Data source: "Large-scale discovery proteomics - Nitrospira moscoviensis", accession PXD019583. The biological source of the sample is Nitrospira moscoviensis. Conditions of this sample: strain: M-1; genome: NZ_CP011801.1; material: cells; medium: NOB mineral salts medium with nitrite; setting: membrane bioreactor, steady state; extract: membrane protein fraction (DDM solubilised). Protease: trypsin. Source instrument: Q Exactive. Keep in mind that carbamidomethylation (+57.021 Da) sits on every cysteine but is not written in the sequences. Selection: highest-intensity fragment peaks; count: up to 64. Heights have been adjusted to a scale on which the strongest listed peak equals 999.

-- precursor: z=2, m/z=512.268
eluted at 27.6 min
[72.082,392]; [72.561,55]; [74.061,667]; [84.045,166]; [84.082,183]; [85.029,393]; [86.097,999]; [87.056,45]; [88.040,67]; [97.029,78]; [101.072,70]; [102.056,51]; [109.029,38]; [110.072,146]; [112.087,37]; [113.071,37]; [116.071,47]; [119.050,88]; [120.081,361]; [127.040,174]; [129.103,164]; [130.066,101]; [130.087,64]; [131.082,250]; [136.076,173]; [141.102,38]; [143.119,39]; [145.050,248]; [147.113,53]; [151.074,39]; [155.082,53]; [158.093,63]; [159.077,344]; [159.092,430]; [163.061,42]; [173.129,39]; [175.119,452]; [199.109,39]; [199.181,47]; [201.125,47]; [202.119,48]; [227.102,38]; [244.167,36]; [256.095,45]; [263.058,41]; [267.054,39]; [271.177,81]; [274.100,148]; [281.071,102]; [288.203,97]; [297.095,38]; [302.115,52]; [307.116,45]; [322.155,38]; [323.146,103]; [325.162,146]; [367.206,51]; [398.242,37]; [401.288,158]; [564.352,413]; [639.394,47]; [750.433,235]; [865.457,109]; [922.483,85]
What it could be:
#1 TGDWYLLR, almost certain
Formula: C48H70N12O13; Calculated mass: 1022.5185 Da; Intensity explained: 53%; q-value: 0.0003; Protein: protein-glutamate O-methyltransferase (NITMOv2_3903, A0A0K2GH53); Protein positions: 836-843; Order not fixed by the main ion series: none
Ion assignments: a1 at 74.06 | imm. L/I at 86.10 | imm. D at 88.04 | imm. R-NH3 at 112.09 | a2 at 131.08 | imm. Y at 136.08 | y1-NH3 at 158.09 | b2 at 159.08 | imm. W at 159.09 | y1 at 175.12 | b3-H2O at 256.10 | y2-NH3 at 271.18 | y2 at 288.20 | int. DW at 302.12 | y5-NH3++ at 367.21 | y3 at 401.29 | y4 at 564.35 | y5 at 750.43 | y6 at 865.46 | y7 at 922.48